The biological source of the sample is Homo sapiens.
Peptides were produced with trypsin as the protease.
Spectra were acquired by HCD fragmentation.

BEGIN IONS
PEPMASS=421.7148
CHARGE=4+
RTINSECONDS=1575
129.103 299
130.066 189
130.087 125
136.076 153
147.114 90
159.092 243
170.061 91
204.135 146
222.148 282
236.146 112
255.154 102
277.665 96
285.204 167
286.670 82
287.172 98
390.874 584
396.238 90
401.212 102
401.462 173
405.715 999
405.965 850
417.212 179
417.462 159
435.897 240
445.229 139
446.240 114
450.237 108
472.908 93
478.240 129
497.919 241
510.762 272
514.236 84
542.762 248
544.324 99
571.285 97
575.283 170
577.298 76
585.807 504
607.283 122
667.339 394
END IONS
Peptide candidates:
* RKWEEGRIDYM(+15.99)GK [near certain]
Chemical formula: C73H114N22O22S; Precursor error: +6.1 ppm; Backbone bonds with an ion: 8 of 12; From protein: Glycogenin-2 (GYG2, O15488); Residues: 474-486; Taxon: Homo sapiens; Neutral mass: 1682.830 Da; Order taken from the database: R1-K2, G6-D9
Fragment annotation: y(1) 147.114; y(2) 204.135; y(4) 514.236; y(8)++ 478.240; y(9)++ 542.762; y(10)++ 607.283; b(2) 285.204; b(3)++ 236.146; b(9)++ 585.807; b(9)+++ 390.874; b(10)++ 667.339; b(10)+++ 445.229; y(1)-H2O 129.103; y(1)-NH3 130.087; y(3)-CH4SO 287.172; y(4)-CH4SO 450.237; y(8)-CH4SO++ 446.240; y(9)-CH4SO++ 510.762; y(10)-CH4SO++ 575.283; b(9)-NH3++ 577.298; parent-CH4SO++++ 405.715; parent-H2O++++ 417.212; parent-NH3++++ 417.462; immonium Y 136.076; immonium W 159.092; parent-CH4SO++++ 13C 405.965